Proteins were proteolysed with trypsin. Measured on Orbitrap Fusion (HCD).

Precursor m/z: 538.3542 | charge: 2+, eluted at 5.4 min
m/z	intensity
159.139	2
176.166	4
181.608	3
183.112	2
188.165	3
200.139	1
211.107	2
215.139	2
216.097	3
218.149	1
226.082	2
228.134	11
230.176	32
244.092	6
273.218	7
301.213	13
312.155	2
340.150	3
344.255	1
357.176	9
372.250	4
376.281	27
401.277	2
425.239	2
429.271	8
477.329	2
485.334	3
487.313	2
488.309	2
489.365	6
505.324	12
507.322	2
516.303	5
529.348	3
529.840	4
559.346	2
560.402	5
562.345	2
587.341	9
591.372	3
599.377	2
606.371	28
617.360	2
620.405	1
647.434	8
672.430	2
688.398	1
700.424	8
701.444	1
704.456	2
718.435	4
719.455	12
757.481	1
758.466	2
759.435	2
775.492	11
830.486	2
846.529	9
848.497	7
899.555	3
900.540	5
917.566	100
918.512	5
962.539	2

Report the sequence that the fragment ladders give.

The precursor has m/z 538.3542 and charge 2+, which gives a neutral mass of 1074.694 Da.

The y ions, taken from the C-terminus, build up from water plus a proton (19.018):
y1 376.281: +357.263 = K(+229.16)
y2 489.365: +113.084 = L/I
y3 560.402: +71.037 = A
y4 647.434: +87.032 = S
y5 704.456: +57.022 = G
y6 775.492: +71.036 = A
Gap between the last y ion and the whole peptide (MH+): 300.21 = A with the terminal +229.16

b series (read from the N-terminus; start 1.007, a proton):
b1 301.213: +300.206 = A with the terminal +229.16
b2 372.250: +71.037 = A
b3 429.271: +57.021 = G
b4 516.303: +87.032 = S
b5 587.341: +71.038 = A
b6 700.424: +113.083 = L/I
From the last b ion to the whole peptide (MH+, less water): 357.27 = K(+229.16)

The spectrum matches (tmt)-AAGSALK(tmt), whose calculated mass is 1074.680 Da. These steps cannot tell L from I.

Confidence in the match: almost certain
Peak annotations: {"376.281": "y1", "301.213": "b1", "775.492": "y6", "587.341": "b5", "647.434": "y4", "429.271": "b3", "700.424": "b6", "273.218": "a1", "489.365": "y2", "516.303": "b4", "560.402": "y3", "529.840": "precursor-NH3++", "372.250": "b2", "529.348": "precursor-H2O++", "401.277": "a3", "559.346": "a5", "758.466": "y6-NH3", "488.309": "a4", "672.430": "a6", "704.456": "y5", "344.255": "a2", "757.481": "y6-H2O"}